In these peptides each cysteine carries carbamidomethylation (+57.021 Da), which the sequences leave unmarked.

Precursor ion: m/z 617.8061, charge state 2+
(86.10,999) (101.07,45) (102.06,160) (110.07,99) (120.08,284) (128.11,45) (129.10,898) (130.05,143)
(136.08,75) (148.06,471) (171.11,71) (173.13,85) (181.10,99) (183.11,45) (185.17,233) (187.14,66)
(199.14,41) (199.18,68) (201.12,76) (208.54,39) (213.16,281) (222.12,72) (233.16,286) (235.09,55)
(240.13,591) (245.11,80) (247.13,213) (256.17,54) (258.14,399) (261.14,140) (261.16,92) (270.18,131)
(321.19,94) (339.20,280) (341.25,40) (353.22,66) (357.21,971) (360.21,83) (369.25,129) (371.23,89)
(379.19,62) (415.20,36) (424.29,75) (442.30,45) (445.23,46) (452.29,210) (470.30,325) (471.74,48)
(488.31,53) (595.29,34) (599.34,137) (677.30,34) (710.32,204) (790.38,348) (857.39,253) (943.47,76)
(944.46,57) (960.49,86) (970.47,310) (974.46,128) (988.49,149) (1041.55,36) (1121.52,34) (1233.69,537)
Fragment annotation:
- 86.10: imm(L/I)
- 102.06: imm(E)
- 120.08: imm(F)
- 130.05: y1-H2O
- 148.06: y1
- 233.16: a2
- 247.13: y2
- 261.16: b2
- 415.20: SRGN internal
- 445.23: y4
- 790.38: b7
- 960.49: a9
- 970.47: b9-H2O
- 974.46: y9
- 988.49: b9
- 1121.52: y10
Proposed sequence: IFDSRGNPTVE
Estimated confidence: firm, 98%
Competing matches: none
PTMs: none; Chemical formula: C53H83N15O19; Error: -1.1 ppm; Share of listed intensity explained: 33%; Precursor neutral mass: 1233.598 Da

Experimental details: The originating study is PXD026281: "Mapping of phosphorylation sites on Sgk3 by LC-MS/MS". The sample originates from Homo sapiens. Sample conditions: strain: HEK 293T cells (expression host); material: purified recombinant Sgk3 protein; extract: GluC digest. Enzymatic digestion was performed using Glu-C. Spectra were acquired on Q Exactive. Processing: isotope clusters collapsed and converted to charge 1; other peaks left as measured.